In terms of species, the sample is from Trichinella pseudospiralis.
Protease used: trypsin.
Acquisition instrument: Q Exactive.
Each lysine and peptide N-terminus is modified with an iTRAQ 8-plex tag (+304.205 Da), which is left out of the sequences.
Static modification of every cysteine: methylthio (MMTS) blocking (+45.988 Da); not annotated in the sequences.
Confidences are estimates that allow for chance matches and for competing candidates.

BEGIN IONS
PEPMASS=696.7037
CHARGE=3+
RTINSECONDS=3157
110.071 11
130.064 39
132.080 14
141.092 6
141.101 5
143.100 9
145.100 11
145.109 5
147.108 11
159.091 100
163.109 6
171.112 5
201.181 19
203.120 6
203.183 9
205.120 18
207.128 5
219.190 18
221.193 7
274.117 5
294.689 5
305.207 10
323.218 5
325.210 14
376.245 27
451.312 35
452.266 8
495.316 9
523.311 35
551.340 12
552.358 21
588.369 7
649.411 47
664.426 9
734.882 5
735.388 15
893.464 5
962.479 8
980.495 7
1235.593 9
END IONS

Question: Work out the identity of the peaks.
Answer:
- 451.312: y(1)
- 552.358: y(2)
- 649.411: y(3)
- 325.210: y(3) 2+
- 376.245: b(1)
- 523.311: b(2)
- 735.388: b(4)
- 893.464: b(6)
- 980.495: b(7)
- 962.479: b(7)-H2O
- 1235.593: b(9)-H2O
- 495.316: a(2)
- 274.117: internal SW
- 159.091: imm W
- 305.207: cleaved tag

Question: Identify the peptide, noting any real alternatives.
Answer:
1. AFPN(deam)SASWSWPTK: 98%